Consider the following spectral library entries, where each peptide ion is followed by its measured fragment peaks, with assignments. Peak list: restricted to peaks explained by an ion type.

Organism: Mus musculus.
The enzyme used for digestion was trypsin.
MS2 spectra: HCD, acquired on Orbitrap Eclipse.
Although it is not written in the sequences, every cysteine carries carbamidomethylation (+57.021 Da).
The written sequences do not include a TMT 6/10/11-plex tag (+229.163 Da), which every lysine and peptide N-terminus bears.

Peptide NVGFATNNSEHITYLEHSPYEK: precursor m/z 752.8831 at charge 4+
m/z 110.071 (I 100) "immonium H"
m/z 120.081 (I 14) "immonium F"
m/z 136.076 (I 13) "immonium Y"
m/z 157.097 (I 4) "int(VG)"
m/z 202.082 (I 4) "int(NS)"
m/z 223.155 (I 8) "int(HI-CO)"
m/z 225.098 (I 8) "int(HS)"
m/z 230.170 (I 97) "intact tag"
m/z 237.123 (I 4) "int(TY-CO)"
m/z 249.098 (I 9) "int(EH-H2O)"
m/z 251.150 (I 7) "int(HI)"
m/z 265.118 (I 5) "int(TY)"
m/z 267.109 (I 13) "int(EH)"
m/z 316.218 (I 4) "a1"
m/z 336.130 (I 4) "int(SEH-H2O)"
m/z 344.213 (I 20) "b1"
m/z 354.141 (I 6) "int(SEH)"
m/z 376.276 (I 60) "y1"
m/z 380.193 (I 4) "int(EHI)"
m/z 415.287 (I 8) "a2"
m/z 443.282 (I 16) "b2"
m/z 486.261 (I 5) "y6-H2O^2"
m/z 487.308 (I 6) "y2-H2O"
m/z 500.303 (I 27) "b3"
m/z 505.318 (I 31) "y2"
m/z 619.376 (I 12) "a4"
m/z 647.371 (I 33) "b4"
m/z 668.382 (I 29) "y3"
m/z 690.410 (I 5) "a5"
m/z 692.330 (I 7) "b11-NH3^2"
m/z 700.841 (I 23) "b11^2"
m/z 718.408 (I 26) "b5"
m/z 757.385 (I 8) "b12^2"
m/z 765.434 (I 60) "y4"
m/z 798.902 (I 14) "b13-H2O^2"
m/z 801.438 (I 7) "b6-H2O"
m/z 807.906 (I 7) "b13^2"
m/z 819.456 (I 11) "b6"
m/z 852.466 (I 18) "y5"
m/z 880.933 (I 4) "b14-NH3^2"
m/z 933.496 (I 10) "b7"
m/z 1047.541 (I 8) "b8"
m/z 1134.574 (I 6) "b9"
m/z 1235.620 (I 6) "a10"
m/z 1246.593 (I 7) "b10-NH3"
m/z 1263.615 (I 27) "b10"
Assignment confidence: 99%

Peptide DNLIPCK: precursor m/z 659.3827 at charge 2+
m/z 200.139 (I 3) "int(NL-CO)"
m/z 228.134 (I 3) "int(NL)"
m/z 230.096 (I 2) "int(PC-CO)"
m/z 230.170 (I 100) "intact tag"
m/z 258.090 (I 3) "int(PC)"
m/z 317.202 (I 4) "a1"
m/z 345.197 (I 21) "b1"
m/z 376.275 (I 34) "y1"
m/z 431.245 (I 15) "a2"
m/z 459.240 (I 46) "b2"
m/z 536.306 (I 10) "y2"
m/z 544.328 (I 49) "a3"
m/z 572.323 (I 68) "b3"
m/z 633.358 (I 94) "y3"
m/z 650.869 (I 3) "precursor-NH3^2"
m/z 657.413 (I 13) "a4"
m/z 685.407 (I 37) "b4"
m/z 746.442 (I 10) "y4"
m/z 973.568 (I 3) "y6"
Assignment confidence: 99%

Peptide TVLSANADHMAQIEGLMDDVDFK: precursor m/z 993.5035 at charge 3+
m/z 110.071 (I 78) "immonium H"
m/z 120.081 (I 5) "immonium F"
m/z 186.087 (I 4) "int(AN)"
m/z 187.071 (I 2) "int(AD)"
m/z 200.103 (I 2) "int(AQ)"
m/z 225.098 (I 8) "int(DH-CO)"
m/z 230.170 (I 53) "intact tag"
m/z 253.093 (I 5) "int(DH)"
m/z 269.107 (I 6) "int(HM)"
m/z 300.155 (I 4) "int(IEG)"
m/z 301.114 (I 3) "int(NAD)"
m/z 303.223 (I 5) "a1"
m/z 324.130 (I 4) "int(ADH)"
m/z 331.143 (I 3) "int(MAQ)"
m/z 331.218 (I 17) "b1"
m/z 362.102 (I 4) "int(MDD)"
m/z 376.275 (I 31) "y1"
m/z 384.133 (I 3) "int(DHM)"
m/z 402.291 (I 7) "a2"
m/z 412.275 (I 3) "b2-H2O"
m/z 430.286 (I 23) "b2"
m/z 468.202 (I 2) "int(HMAQ)"
m/z 515.375 (I 3) "a3"
m/z 523.344 (I 50) "y2"
m/z 543.370 (I 26) "b3"
m/z 560.801 (I 4) "b9-H2O^2"
m/z 561.299 (I 4) "b9-H2O^2 M+1"
m/z 569.806 (I 53) "b9^2"
m/z 612.392 (I 6) "b4-H2O"
m/z 626.320 (I 2) "b10-H2O^2"
m/z 630.402 (I 25) "b4"
m/z 635.326 (I 13) "b10^2"
m/z 638.370 (I 14) "y3"
m/z 670.845 (I 15) "b11^2"
m/z 673.444 (I 2) "a5"
m/z 683.428 (I 4) "b5-H2O"
m/z 701.439 (I 18) "b5"
m/z 734.874 (I 9) "b12^2"
m/z 737.439 (I 12) "y4"
m/z 787.487 (I 2) "a6"
m/z 815.482 (I 20) "b6"
m/z 852.465 (I 9) "y5"
m/z 886.518 (I 14) "b7"
m/z 967.492 (I 7) "y6"
m/z 983.534 (I 3) "b8-H2O"
m/z 984.520 (I 6) "b8-NH3"
m/z 1001.545 (I 100) "b8"
m/z 1098.532 (I 8) "y7"
m/z 1110.607 (I 2) "a9"
m/z 1138.605 (I 5) "b9"
m/z 1211.617 (I 2) "y8"
m/z 1268.638 (I 8) "y9"
m/z 1379.666 (I 2) "y10-H2O"
m/z 1380.669 (I 2) "y10-H2O M+1"
m/z 1397.677 (I 5) "y10"
Assignment confidence: 99%

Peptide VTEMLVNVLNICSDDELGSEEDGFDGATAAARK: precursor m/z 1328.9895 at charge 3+
m/z 120.081 (I 4) "immonium F"
m/z 133.043 (I 3) "immonium C(cam)"
m/z 186.123 (I 7) "int(VN-CO)"
m/z 200.139 (I 3) "int(LN-CO)"
m/z 214.118 (I 8) "int(VN)"
m/z 217.082 (I 3) "int(SE)"
m/z 220.075 (I 2) "int(CS-CO)"
m/z 228.134 (I 6) "int(LN)"
m/z 230.170 (I 100) "intact tag"
m/z 231.097 (I 5) "int(TE)"
m/z 245.076 (I 4) "int(DE)"
m/z 248.070 (I 2) "int(CS)"
m/z 301.243 (I 13) "a1"
m/z 313.187 (I 2) "int(VNV)"
m/z 327.202 (I 5) "int(LVN)"
m/z 329.238 (I 19) "b1"
m/z 362.138 (I 4) "int(TEM)"
m/z 363.096 (I 2) "int(CSD)"
m/z 376.275 (I 18) "y1"
m/z 430.286 (I 10) "b2"
m/z 478.123 (I 3) "int(CSDD)"
m/z 487.800 (I 8) "y8^2"
m/z 515.349 (I 4) "y2-NH3"
m/z 531.333 (I 8) "a3"
m/z 541.318 (I 2) "b3-H2O"
m/z 559.328 (I 47) "b3"
m/z 586.386 (I 6) "y3-NH3"
m/z 603.414 (I 2) "y3"
m/z 647.359 (I 4) "y11^2"
m/z 647.860 (I 4) "y11^2 M+1"
m/z 657.423 (I 6) "y4-NH3"
m/z 662.373 (I 7) "a4"
m/z 674.449 (I 3) "y4"
m/z 690.368 (I 49) "b4"
m/z 728.460 (I 6) "y5-NH3"
m/z 745.487 (I 5) "y5"
m/z 775.456 (I 8) "a5"
m/z 803.451 (I 49) "b5"
m/z 829.508 (I 3) "y6-NH3"
m/z 874.524 (I 3) "a6"
m/z 902.520 (I 24) "b6"
m/z 957.565 (I 6) "y8-NH3"
m/z 974.591 (I 21) "y8"
m/z 988.567 (I 3) "a7"
m/z 1016.562 (I 23) "b7"
m/z 1115.629 (I 7) "b8"
m/z 1228.716 (I 2) "b9"
m/z 1276.684 (I 3) "y11-NH3"
m/z 1293.705 (I 8) "y11"
m/z 1408.725 (I 3) "y12"
Assignment confidence: 99%

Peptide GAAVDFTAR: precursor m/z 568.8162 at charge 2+
m/z 112.087 (I 3) "immonium R-NH3"
m/z 120.081 (I 26) "immonium F"
m/z 143.118 (I 2) "int(AV-CO)"
m/z 145.097 (I 4) "int(TA-CO)"
m/z 155.082 (I 2) "int(TA-H2O)"
m/z 157.109 (I 2) "y1-H2O"
m/z 158.093 (I 14) "y1-NH3"
m/z 171.113 (I 1) "int(AV)"
m/z 173.092 (I 4) "int(TA)"
m/z 175.119 (I 41) "y1"
m/z 187.108 (I 1) "int(VD-CO)"
m/z 215.103 (I 2) "int(VD)"
m/z 221.128 (I 3) "int(FT-CO)"
m/z 229.130 (I 12) "y2-NH3"
m/z 230.170 (I 28) "intact tag"
m/z 231.113 (I 5) "int(FT-H2O)"
m/z 235.108 (I 5) "int(DF-CO)"
m/z 246.156 (I 9) "y2"
m/z 249.123 (I 3) "int(FT)"
m/z 259.197 (I 5) "a1"
m/z 263.103 (I 3) "int(DF)"
m/z 286.140 (I 4) "int(AVD)"
m/z 287.192 (I 10) "b1"
m/z 329.194 (I 1) "y3-H2O"
m/z 330.177 (I 6) "y3-NH3"
m/z 330.234 (I 11) "a2"
m/z 346.140 (I 5) "int(DFT-H2O)"
m/z 347.204 (I 4) "y3"
m/z 357.177 (I 2) "int(AAVD)"
m/z 358.229 (I 17) "b2"
m/z 364.150 (I 2) "int(DFT)"
m/z 401.271 (I 9) "a3"
m/z 429.266 (I 39) "b3"
m/z 476.262 (I 4) "y4-H2O"
m/z 477.246 (I 5) "y4-NH3"
m/z 494.272 (I 59) "y4"
m/z 500.340 (I 7) "a4"
m/z 528.335 (I 21) "b4"
m/z 592.273 (I 4) "y5-NH3"
m/z 609.299 (I 5) "y5"
m/z 643.361 (I 100) "b5"
m/z 708.367 (I 3) "y6"
m/z 762.435 (I 6) "a6"
m/z 779.404 (I 4) "y7"
m/z 790.429 (I 15) "b6"
m/z 850.441 (I 4) "y8"
m/z 863.482 (I 3) "a7"
m/z 873.466 (I 5) "b7-H2O"
m/z 891.477 (I 6) "b7"
Assignment confidence: 99%

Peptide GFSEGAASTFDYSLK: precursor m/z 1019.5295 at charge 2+
m/z 120.081 (I 10) "immonium F"
m/z 136.076 (I 12) "immonium Y"
m/z 230.170 (I 100) "intact tag"
m/z 259.197 (I 5) "a1"
m/z 287.192 (I 16) "b1"
m/z 364.150 (I 2) "int(FSE)"
m/z 376.276 (I 33) "y1"
m/z 406.265 (I 11) "a2"
m/z 434.260 (I 11) "b2"
m/z 489.360 (I 7) "y2"
m/z 493.297 (I 5) "a3"
m/z 521.292 (I 7) "b3"
m/z 576.392 (I 7) "y3"
m/z 622.340 (I 7) "a4"
m/z 650.335 (I 10) "b4"
m/z 689.352 (I 2) "b5-H2O"
m/z 707.356 (I 13) "b5"
m/z 739.455 (I 7) "y4"
m/z 750.398 (I 9) "a6"
m/z 778.393 (I 11) "b6"
m/z 849.429 (I 7) "b7"
m/z 908.465 (I 2) "a8"
m/z 936.461 (I 4) "b8"
m/z 1299.603 (I 3) "b11"
Assignment confidence: 99%